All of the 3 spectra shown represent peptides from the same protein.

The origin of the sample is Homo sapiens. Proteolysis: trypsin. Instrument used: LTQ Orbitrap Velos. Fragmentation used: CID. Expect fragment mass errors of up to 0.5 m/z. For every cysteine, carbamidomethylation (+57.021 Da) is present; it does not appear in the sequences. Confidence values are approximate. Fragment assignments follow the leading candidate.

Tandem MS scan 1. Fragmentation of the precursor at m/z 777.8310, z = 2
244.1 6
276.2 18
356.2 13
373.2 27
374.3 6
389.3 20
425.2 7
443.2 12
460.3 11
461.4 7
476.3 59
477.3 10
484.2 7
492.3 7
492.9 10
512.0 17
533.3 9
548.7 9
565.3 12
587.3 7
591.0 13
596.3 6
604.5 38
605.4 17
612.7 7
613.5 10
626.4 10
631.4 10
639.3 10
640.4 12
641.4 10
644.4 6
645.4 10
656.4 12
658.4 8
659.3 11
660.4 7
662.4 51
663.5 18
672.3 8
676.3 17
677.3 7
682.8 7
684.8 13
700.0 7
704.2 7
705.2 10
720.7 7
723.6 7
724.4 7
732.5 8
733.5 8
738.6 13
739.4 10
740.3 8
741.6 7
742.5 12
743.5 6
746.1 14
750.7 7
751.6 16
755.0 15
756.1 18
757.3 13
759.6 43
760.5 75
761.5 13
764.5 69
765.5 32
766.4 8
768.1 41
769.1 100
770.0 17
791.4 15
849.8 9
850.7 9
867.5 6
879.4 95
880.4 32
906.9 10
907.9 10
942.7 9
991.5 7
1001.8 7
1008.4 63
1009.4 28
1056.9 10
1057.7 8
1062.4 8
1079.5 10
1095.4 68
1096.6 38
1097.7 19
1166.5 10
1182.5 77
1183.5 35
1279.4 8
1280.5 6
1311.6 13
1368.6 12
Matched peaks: 276.2: y2 +TR; 389.3: y3 +L; 476.3: y4 +S; 604.5: y5 +Q; 764.5: y6 +C; 879.4: y7 +D; 1008.4: y8 +E; 1095.4: y9 +S; 1182.5: y10 +S; 1311.6: y11 +E; 656.4: y11(2+); 1368.6: y12 +G; 684.8: y12(2+); 244.1: b2 +WG; 373.2: b3 +E; 460.3: b4 +S; 676.3: b6 +SE; 791.4: b7 +D; 1079.5: b9 +CQ; 1166.5: b10 +S; 1279.4: b11 +L; 587.3: y5-NH3; 991.5: y8-NH3; 1062.4: b9-NH3; 769.1: prec-H2O(2+); 374.3: b3 13C; 477.3: y4 13C; 605.4: y5 13C; 677.3: b6 13C; 765.5: y6 13C; 880.4: y7 13C; 1009.4: y8 13C; 1096.6: y9 13C; 1183.5: y10 13C; 1280.5: b11 13C
Ranking: {"WGESSEDCQSLTR": 0.99}

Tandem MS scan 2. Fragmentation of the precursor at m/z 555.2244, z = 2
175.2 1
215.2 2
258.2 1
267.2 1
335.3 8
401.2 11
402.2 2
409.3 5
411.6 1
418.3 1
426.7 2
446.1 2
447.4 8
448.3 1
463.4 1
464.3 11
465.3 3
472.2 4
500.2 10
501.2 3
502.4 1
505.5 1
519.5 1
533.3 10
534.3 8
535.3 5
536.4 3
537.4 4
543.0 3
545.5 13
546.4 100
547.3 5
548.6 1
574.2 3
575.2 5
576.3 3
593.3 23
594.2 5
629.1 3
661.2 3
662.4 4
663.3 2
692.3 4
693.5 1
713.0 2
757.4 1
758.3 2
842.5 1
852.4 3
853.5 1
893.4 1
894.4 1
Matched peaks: 175.2: y1 +R; 335.3: y2 +C; 464.3: y3 +E; 593.3: y4 +E; 692.3: y5 +V; 852.4: y6 +C; 426.7: y6(2+); 575.2: y4-H2O; 401.2: b3-NH3; 500.2: b4-NH3; 546.4: prec-H2O(2+); 402.2: b3-NH3 13C; 465.3: y3 13C; 501.2: b4-NH3 13C; 594.2: y4 13C; 693.5: y5 13C; 853.5: y6 13C
Ranking: {"QECVEECR": 0.99}

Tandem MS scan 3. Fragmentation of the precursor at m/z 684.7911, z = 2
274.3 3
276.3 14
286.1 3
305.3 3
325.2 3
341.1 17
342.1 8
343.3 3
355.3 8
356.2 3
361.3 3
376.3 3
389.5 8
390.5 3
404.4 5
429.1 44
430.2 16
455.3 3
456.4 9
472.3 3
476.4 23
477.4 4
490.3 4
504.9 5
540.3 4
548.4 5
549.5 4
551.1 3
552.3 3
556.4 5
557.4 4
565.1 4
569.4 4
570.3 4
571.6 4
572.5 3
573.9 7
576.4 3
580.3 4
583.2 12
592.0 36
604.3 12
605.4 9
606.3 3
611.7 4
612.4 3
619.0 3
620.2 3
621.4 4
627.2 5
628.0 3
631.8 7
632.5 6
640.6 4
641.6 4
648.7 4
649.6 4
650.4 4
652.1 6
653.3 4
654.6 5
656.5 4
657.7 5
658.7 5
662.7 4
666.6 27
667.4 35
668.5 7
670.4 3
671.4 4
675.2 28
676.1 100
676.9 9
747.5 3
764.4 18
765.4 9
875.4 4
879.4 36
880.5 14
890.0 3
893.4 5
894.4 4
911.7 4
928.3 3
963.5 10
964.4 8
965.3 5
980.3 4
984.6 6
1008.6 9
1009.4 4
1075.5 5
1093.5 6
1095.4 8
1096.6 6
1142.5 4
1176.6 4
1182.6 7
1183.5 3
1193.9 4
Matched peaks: 276.3: y2 +TR; 389.5: y3 +L; 476.4: y4 +S; 604.3: y5 +Q; 764.4: y6 +C; 879.4: y7 +D; 1008.6: y8 +E; 1182.6: y10 +SS; 592.0: y10(2+); 274.3: b3 +GES; 361.3: b4 +S; 490.3: b5 +E; 893.4: b8 +DCQ; 980.3: b9 +S; 1093.5: b10 +L; 472.3: b5-H2O; 875.4: b8-H2O; 963.5: b9-NH3; 1075.5: b10-H2O; 1176.6: b11-H2O; 676.1: prec-H2O(2+); 390.5: y3 13C; 477.4: y4 13C; 880.5: y7 13C; 894.4: b8 13C; 1009.4: y8 13C; 1183.5: y10 13C
Ranking: {"GESSEDCQSLTR": 0.99}

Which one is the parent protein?
Receptor tyrosine-protein kinase erbB-2 (ERBB2, P04626).

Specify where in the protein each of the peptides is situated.
WGESSEDCQSLTR (205-217), GESSEDCQSLTR (206-217), QECVEECR (538-545).

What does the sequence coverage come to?
2% of the sequence (21 out of 1255 residues).